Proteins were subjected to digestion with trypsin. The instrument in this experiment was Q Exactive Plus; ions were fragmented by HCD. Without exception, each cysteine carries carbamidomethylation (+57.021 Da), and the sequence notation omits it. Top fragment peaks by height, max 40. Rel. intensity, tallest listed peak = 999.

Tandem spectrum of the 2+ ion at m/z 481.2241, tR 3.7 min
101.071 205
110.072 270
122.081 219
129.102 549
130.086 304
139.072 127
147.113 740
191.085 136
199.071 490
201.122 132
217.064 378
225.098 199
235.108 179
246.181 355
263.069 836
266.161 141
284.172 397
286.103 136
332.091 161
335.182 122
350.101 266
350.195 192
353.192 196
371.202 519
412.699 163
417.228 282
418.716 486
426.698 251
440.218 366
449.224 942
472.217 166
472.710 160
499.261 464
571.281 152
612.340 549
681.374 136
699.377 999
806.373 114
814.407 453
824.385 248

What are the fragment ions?
y1 (147.113); y2 (284.172); y3 (371.202); y4 (499.261); y5 (612.340); y6 (699.377); y6^2 (350.195); y7 (814.407); b2 (263.069); b3 (350.101); y1-H2O (129.102); y1-NH3 (130.086); y2-H2O (266.161); y3-H2O (353.192); b2-CH4SO (199.071); b3-CH4SO (286.103); b3-H2O (332.091); p-CH4SO^2 (449.224); p-H2O^2 (472.217); p-NH3^2 (472.710); int(SL) (201.122); int(SH) (225.098); imm(Q) (101.071); imm(H) (110.072)

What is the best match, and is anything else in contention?
M[Oxidation]DSLQSHK (prob. 99%)

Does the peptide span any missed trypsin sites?
None.

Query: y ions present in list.
y1, y2, y3, y4, y5, y6 and y7.

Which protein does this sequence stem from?
Malic enzyme (Mp_3g23500, A0AAF6B403), residues 403 to 410; the same sequence is also encoded elsewhere (other genes: 1).

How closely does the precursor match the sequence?
The calculated m/z equals 481.2240; accordingly, the error equals +0.2 ppm.